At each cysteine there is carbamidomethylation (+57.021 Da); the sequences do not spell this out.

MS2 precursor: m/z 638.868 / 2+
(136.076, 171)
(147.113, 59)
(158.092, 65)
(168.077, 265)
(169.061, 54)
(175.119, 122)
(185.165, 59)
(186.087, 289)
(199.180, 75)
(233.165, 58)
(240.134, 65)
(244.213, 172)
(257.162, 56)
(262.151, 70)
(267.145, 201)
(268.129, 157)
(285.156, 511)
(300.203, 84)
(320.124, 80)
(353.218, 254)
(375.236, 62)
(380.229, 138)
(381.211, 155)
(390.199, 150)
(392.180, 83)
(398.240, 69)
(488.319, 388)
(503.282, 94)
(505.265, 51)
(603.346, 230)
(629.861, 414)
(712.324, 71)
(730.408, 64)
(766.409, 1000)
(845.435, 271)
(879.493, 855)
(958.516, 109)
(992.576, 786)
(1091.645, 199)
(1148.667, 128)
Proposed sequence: QGVIIYDLLSR [99%]
Monoisotopic mass: 1275.7187 Da | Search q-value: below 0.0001 | Precursor neutral mass: 1275.721 Da
Marked peaks: 175.119 (y1), 262.151 (y2), 375.236 (y3), 488.319 (y4), 603.346 (y5), 766.409 (y6), 879.493 (y7), 992.576 (y8), 1091.645 (y9), 1148.667 (y10), 186.087 (b2), 285.156 (b3), 398.240 (b4), 168.077 (b2-H2O), 169.061 (b2-NH3), 267.145 (b3-H2O), 268.129 (b3-NH3), 380.229 (b4-H2O), 381.211 (b4-NH3), 158.092 (a2), 257.162 (a3), 629.861 (precursor-H2O 2+), 392.180 (internal IYD), 505.265 (internal IIYD), 136.076 (imm. Y)
Probably mixed in: GDFLDNLIGGEK, 2+, precursor 639.32. Ions: 147.113 (y1), 320.124 (b3), 390.199 (y4), 503.282 (y5), 730.408 (y7), 845.435 (y8), 958.516 (y9)

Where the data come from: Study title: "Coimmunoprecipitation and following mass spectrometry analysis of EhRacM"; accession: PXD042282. Origin (species): Entamoeba histolytica HM-1:IMSS. DSP crosslinking, anti-HA agarose immunoprecipitation, HA-peptide elution; SP3 cleanup, reduction/alkylation, on-bead trypsin digestion; nanoLC C18 reverse-phase, Orbitrap Fusion Lumos DDA with HCD; Mascot/Scaffold search. The sample: strain: HM-1:IMSS; material: trophozoites; genotype: HA-EhRacM overexpression; treatment: DSP crosslinking; medium: BIS medium; extract: anti-HA co-immunoprecipitation eluate. Enzymatic digestion was performed using trypsin. Which instrument? Orbitrap Fusion Lumos.